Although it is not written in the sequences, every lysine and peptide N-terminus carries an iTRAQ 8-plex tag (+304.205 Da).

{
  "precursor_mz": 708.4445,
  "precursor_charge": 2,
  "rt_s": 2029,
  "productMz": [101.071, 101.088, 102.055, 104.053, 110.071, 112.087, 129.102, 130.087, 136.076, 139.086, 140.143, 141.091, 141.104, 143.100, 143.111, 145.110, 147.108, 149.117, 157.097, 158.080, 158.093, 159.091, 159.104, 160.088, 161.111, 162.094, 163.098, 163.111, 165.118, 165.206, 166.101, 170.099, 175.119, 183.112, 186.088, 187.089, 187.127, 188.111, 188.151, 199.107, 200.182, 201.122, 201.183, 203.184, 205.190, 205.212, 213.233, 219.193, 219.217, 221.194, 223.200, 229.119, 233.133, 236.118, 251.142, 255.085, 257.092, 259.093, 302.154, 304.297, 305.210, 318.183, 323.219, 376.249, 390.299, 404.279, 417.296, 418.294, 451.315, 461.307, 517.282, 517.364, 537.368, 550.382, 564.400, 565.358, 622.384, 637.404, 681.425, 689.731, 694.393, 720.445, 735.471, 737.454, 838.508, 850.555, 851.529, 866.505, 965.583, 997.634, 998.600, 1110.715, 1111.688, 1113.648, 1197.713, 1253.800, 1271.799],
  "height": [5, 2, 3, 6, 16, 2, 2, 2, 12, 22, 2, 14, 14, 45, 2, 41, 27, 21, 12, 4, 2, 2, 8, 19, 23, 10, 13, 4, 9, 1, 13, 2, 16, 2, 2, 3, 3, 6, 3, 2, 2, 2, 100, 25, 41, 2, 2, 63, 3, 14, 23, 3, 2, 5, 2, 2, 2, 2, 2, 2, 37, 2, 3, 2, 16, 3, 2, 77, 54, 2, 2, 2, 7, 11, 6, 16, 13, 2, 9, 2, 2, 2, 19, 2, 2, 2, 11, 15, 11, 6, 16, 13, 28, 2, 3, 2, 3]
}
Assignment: LFGLMVK
Probability: 99%
Not ruled out: none found
Monoisotopic mass: 1414.8832 Da
Mass error: -6.1 ppm
Residues the ladder does not order: none
Peak assignments:
| m/z | ion |
|---|---|
| 451.315 | y1 +K |
| 550.382 | y2 +V |
| 681.425 | y3 +M |
| 851.529 | y5 +GL |
| 998.600 | y6 +F |
| 418.294 | b1 +L |
| 565.358 | b2 +F |
| 622.384 | b3 +G |
| 735.471 | b4 +L |
| 866.505 | b5 +M |
| 965.583 | b6 +V |
| 390.299 | a1 |
| 537.368 | a2 |
| 838.508 | a5 |
| 302.154 | int GLM |
| 104.053 | M immonium |
| 305.210 | tag ion |

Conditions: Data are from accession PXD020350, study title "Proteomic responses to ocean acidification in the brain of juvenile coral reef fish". This one is from Acanthochromis polyacanthus. Experimental condition: material: whole brain; time: juvenile, 5 weeks old; extract: protein, tryptic peptides, SCX fractionated; mixed channels: control and elevated CO2 (short-term, long-term, inter-generational) for sensitive and tolerant parental phenotypes. Digest: trypsin. Data acquired on Q Exactive HF.